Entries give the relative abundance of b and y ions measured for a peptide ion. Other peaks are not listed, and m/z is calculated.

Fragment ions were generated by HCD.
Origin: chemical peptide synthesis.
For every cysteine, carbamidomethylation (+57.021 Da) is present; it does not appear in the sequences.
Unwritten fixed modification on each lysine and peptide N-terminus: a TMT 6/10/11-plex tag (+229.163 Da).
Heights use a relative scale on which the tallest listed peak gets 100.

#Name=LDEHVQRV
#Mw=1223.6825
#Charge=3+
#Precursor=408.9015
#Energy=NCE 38
Mass	Height [%]	label
118.09	1	y1
274.19	6	y2
319.69	11	y5^2
343.25	14	b1
362.70	14	b4^2
402.25	86	y3
412.23	4	b5^2
458.28	100	b2
501.31	58	y4
587.32	62	b3
638.37	6	y5
724.38	6	b4
767.42	2	y6
882.44	3	y7

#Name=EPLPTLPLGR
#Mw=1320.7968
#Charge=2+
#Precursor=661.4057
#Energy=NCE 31
Mass	Height [%]	label
175.12	7	y1
359.21	82	b1
377.23	4	y7^2
442.28	7	y4
456.27	4	b2
555.36	1	y5
569.35	15	b3
753.46	20	y7
767.45	8	b5
866.55	1	y8
880.53	21	b6
963.60	100	y9
1090.67	3	b8
1147.69	5	b9

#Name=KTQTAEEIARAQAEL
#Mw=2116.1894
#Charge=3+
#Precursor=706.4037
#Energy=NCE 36
Mass	Height [%]	label
132.10	18	y1
294.22	10	b1^2
332.18	5	y3
344.74	20	b2^2
408.77	54	b3^2
459.29	47	b4^2
494.81	35	b5^2
559.33	53	b6^2
587.43	7	b1
623.86	100	b7^2
680.40	60	b8^2
715.92	45	b9^2
758.42	24	y7
829.49	12	b11^2
871.50	26	y8
893.51	15	b12^2
993.55	9	b14^2
1000.54	18	y9
1129.58	19	y10
1200.62	18	y11
1301.67	17	y12
1530.78	9	y14

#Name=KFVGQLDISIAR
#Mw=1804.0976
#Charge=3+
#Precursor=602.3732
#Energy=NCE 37
Mass	Height [%]	label
175.12	37	y1
246.16	4	y2
294.22	13	b1^2
359.24	4	y3
367.75	23	b2^2
417.29	23	b3^2
445.80	15	b4^2
446.27	8	y4
509.83	31	b5^2
559.36	53	y5
566.37	11	b6^2
587.43	4	b1
623.88	100	b7^2
674.38	17	y6
680.42	19	b8^2
723.94	24	b9^2
734.50	2	b2
780.48	4	b10^2
787.47	11	y7
816.00	9	b11^2
833.56	2	b3
972.55	27	y9
1018.64	3	b5
1071.62	9	y10
1218.68	10	y11
1246.76	2	b7

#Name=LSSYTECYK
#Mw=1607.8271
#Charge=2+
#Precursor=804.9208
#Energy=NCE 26
Mass	Height [%]	label
343.25	98	b1
376.28	81	y1
430.29	32	b2
517.32	22	b3
539.34	18	y2
680.38	28	b4
699.37	55	y3
781.43	29	b5
828.41	38	y4
910.47	35	b6
929.46	61	y5
1070.50	19	b7
1092.52	25	y6
1179.56	35	y7
1266.59	100	y8

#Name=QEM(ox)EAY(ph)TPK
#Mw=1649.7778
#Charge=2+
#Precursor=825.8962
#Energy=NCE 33
Mass	Height [%]	label
358.23	46	b1
376.28	12	y1
473.33	90	y2
487.27	46	b2
574.38	21	y3
634.31	10	b3
763.35	15	b4
817.41	100	y4
834.39	11	b5
888.44	29	y5
1017.49	8	y6
1077.42	8	b6
1164.52	8	y7
1178.46	14	b7
1293.56	4	y8

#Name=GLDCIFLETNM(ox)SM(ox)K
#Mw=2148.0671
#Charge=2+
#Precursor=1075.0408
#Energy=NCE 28
Mass	Height [%]	label
376.28	20	y1
400.28	10	b2
515.30	100	b3
675.33	20	b4
788.42	30	b5
935.49	20	b6
972.47	10	y6
1048.57	20	b7
1177.61	10	b8

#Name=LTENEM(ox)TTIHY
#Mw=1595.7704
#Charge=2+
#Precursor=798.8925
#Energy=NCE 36
Mass	Height [%]	label
319.14	100	y2
343.25	16	b1
432.22	5	y3
444.30	13	b2
533.27	13	y4
573.34	28	b3
634.32	2	y5
687.39	36	b4
708.36	1	b10^2
816.43	69	b5
963.47	12	b6
1064.51	9	b7
1165.56	14	b8
1278.64	5	b9